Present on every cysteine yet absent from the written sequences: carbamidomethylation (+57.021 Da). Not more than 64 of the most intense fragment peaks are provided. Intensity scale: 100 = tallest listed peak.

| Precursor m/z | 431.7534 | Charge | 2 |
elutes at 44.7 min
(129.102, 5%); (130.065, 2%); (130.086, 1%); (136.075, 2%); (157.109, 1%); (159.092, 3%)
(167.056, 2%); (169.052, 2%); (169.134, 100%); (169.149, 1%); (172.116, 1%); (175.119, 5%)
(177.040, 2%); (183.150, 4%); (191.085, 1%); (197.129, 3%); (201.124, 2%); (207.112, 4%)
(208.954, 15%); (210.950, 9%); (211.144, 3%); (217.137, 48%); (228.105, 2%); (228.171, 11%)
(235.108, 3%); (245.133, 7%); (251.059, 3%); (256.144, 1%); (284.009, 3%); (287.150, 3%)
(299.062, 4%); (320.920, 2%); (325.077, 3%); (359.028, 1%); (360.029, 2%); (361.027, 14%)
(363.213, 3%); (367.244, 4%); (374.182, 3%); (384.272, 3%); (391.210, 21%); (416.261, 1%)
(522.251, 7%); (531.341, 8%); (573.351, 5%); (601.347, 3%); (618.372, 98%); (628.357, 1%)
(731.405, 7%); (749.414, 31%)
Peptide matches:
- LMSK(+43.01)RGK [0.75]
- none of these [0.25]
Observed mass: 861.492 Da
Peak identities:
- 129.102: y1-18
- 130.086: y1-17
- 217.137: a2
- 245.133: b2
- 531.341: y4
- 601.347: y5-17
- 618.372: y5
- 731.405: y6-18
- 749.414: y6

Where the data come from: Taxon: Homo sapiens. Experimental condition: material: lens fiber cells; extract: urea-insoluble fraction; lens region: cortex. Proteolysis was carried out with trypsin. Data were collected with HCD fragmentation on Q Exactive.